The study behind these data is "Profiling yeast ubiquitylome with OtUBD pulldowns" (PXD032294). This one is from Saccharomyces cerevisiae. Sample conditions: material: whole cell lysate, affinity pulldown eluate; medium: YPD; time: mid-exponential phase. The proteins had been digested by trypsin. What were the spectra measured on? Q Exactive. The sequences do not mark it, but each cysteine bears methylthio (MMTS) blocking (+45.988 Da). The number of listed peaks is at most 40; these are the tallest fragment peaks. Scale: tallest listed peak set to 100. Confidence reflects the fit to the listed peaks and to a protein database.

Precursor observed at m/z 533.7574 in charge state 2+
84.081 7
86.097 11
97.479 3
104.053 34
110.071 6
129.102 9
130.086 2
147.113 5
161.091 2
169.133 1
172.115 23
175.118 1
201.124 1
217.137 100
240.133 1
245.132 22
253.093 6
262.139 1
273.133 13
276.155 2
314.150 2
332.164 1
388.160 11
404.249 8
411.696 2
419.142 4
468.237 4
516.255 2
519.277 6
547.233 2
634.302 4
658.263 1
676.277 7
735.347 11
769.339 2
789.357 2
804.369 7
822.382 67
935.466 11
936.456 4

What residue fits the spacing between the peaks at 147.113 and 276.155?
gap=129.042; residue=glutamate (E); residue mass=129.043

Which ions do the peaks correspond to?
147.11 is y1 +K; 276.16 is y2 +E; 404.25 is y3 +K; 519.28 is y4 +D; 634.30 is y5 +D; 735.35 is y6 +T; 822.38 is y7 +S; 411.70 is y7²⁺; 935.47 is y8 +L; 468.24 is y8²⁺; 245.13 is b2 +ML; 332.16 is b3 +S; 129.10 is y1-H2O; 130.09 is y1-NH3; 804.37 is y7-H2O; 314.15 is b3-H2O; 217.14 is a2; 201.12 is int LS; 419.14 is int STDD; 84.08 is Imm-K-NH3; 86.10 is Imm-L/I; 104.05 is Imm-M

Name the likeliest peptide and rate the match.
MLSTDDKEK
ID confidence: near certain, 99%

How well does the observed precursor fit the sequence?
theoretical_mz=533.7579; error=-0.9 ppm.

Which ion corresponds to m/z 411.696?
m/z 411.696: y7²⁺, the last 7 residues (STDDKEK), charge 2+.

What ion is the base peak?
That peak, m/z 217.137, is a2: the first 2 residues (ML), charge 1+, minus CO.